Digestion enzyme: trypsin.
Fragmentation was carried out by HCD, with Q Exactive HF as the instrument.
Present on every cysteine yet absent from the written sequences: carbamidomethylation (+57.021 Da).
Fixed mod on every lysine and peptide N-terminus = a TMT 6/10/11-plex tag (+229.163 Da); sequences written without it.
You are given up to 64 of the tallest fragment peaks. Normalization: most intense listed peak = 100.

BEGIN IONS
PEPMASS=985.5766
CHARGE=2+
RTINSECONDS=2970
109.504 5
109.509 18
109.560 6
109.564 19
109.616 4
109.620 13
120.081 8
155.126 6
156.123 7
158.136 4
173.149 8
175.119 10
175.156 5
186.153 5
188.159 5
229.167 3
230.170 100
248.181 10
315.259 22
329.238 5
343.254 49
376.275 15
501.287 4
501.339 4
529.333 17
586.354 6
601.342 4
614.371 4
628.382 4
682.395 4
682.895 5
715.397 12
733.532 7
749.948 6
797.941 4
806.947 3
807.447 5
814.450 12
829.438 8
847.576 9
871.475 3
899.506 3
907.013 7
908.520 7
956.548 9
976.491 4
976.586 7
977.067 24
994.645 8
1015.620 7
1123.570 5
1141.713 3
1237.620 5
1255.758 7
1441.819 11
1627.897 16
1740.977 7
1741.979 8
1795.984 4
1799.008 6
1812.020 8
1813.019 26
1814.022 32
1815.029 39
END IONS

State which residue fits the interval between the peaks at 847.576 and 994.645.
The gap amounts to 147.069; the matching residue is phenylalanine (F) at residue mass 147.068.

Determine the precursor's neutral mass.
First m/z − 1.00728, then × 2: 1969.139 Da.

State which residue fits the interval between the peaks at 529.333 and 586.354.
The gap is 57.021, which matches glycine (G), residue mass 57.021.

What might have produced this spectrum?
1. LWGENFFNKK: almost certain

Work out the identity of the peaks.
* 120.081 = F immonium
* 230.170 = intact tag
* 315.259 = a1
* 343.254 = b1
* 376.275 = y1
* 501.339 = a2
* 529.333 = b2
* 586.354 = b3
* 628.382 = y6^2
* 715.397 = b4
* 733.532 = y2
* 797.941 = b9^2
* 814.450 = y9^2
* 829.438 = b5
* 847.576 = y3
* 977.067 = prec-NH3^2
* 994.645 = y4
* 1123.570 = b7
* 1141.713 = y5
* 1237.620 = b8
* 1255.758 = y6
* 1441.819 = y8
* 1627.897 = y9

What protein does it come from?
Elongation factor 2 (EF2, I0CF14), residues 250 to 259.

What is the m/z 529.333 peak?
m/z 529.333 corresponds to b2, i.e. the first 2 residues (LW), charge 1+.

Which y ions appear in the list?
y1, y2, y3, y4, y5, y6, y8 and y9.

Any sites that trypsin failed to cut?
The count is 1, after K9.